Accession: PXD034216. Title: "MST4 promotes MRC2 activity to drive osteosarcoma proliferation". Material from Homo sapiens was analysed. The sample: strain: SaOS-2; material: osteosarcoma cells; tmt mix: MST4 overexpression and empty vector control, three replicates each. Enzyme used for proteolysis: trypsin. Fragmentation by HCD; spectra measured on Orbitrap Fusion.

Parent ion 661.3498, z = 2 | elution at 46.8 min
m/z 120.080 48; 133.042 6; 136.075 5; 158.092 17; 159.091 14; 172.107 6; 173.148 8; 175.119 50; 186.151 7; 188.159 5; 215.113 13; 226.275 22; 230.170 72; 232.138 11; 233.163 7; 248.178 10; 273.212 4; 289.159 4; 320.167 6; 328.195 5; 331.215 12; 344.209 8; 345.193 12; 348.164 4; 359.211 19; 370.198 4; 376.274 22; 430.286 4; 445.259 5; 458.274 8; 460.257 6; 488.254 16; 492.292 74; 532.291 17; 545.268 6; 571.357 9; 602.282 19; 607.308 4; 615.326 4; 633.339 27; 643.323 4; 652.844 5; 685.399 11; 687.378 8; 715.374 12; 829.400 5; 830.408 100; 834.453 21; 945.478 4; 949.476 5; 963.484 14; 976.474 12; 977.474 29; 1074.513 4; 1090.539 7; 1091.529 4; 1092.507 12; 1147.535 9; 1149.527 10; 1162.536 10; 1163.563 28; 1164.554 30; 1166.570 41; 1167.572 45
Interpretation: [TMT6plex]-EEGGLDFLGR (0.99)
Mods: a TMT 6/10/11-plex tag on the N-terminus
Theoretical neutral mass: 1320.6877 Da
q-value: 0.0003
Residues the ladder does not order: G4-L5
Peaks accounted for: imm. F = 120.08; y1-NH3 = 158.09; y1 = 175.12; y2-NH3 = 215.11; whole tag = 230.17; y2 = 232.14; y3-NH3 = 328.20; a1 = 331.22; b1 = 359.21; a2 = 460.26; b2 = 488.25; y4 = 492.29; b3 = 545.27; y5 = 607.31; precursor-NH3^2 = 652.84; b5 = 715.37; b6 = 830.41; y8 = 834.45; y9-H2O = 945.48; a7 = 949.48; y9 = 963.48; b7 = 977.47